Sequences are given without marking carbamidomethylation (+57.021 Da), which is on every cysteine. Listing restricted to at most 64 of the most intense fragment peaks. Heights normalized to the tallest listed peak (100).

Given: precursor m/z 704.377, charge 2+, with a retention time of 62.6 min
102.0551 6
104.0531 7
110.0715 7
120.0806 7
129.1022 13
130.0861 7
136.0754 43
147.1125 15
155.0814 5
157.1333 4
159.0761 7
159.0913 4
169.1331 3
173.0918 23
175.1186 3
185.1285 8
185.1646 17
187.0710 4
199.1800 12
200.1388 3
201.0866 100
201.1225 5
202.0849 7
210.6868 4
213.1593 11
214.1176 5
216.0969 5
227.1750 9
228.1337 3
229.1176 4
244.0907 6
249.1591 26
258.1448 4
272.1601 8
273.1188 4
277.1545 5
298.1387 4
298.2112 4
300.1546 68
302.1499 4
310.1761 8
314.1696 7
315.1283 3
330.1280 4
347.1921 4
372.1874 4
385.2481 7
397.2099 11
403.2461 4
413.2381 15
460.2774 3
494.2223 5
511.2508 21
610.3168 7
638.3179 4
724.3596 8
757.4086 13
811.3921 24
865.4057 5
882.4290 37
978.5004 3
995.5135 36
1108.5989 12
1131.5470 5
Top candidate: AEVILASNVNSYK
Match probability: 99%
Chemical formula: C62H102N16O21
Theoretical neutral mass: 1406.7405 Da
Share of listed intensity explained: 77%
Bond coverage: 11 of 12
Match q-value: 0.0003
Precursor neutral mass: 1406.739 Da
Order not fixed by the main ion series: A1-E2
Matched peaks: 147.1125 [y1+ +K] | 310.1761 [y2+ +Y] | 397.2099 [y3+ +S] | 511.2508 [y4+ +N] | 610.3168 [y5+ +V] | 724.3596 [y6+ +N] | 811.3921 [y7+ +S] | 882.4290 [y8+ +A] | 995.5135 [y9+ +L] | 1108.5989 [y10+ +I] | 201.0866 [b2+ +AE] | 300.1546 [b3+ +V] | 413.2381 [b4+ +I] | 129.1022 [y1-H2O+] | 130.0861 [y1-NH3+] | 494.2223 [y4-NH3+] | 865.4057 [y8-NH3+] | 173.0918 [a2+] | 272.1601 [a3+] | 157.1333 [int(LA-CO)] | 159.0761 [int(AS)] | 185.1285 [int(LA)] | 185.1646 [int(VI-CO)] | 199.1800 [int(IL-CO)] | 201.1225 [int(EV-CO)] | 213.1593 [int(VI)] | 214.1176 [int(NV)] | 227.1750 [int(IL)] | 229.1176 [int(EV)] | 273.1188 [int(ASN)] | 298.2112 [int(ILA)] | 372.1874 [int(ASNV)] | 102.0551 [Imm-E] | 136.0754 [Imm-Y]

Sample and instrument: The sample: organism: human gut metagenome; material: feces. The proteins underwent trypsin digestion. Mass spectrometer: Q Exactive HF.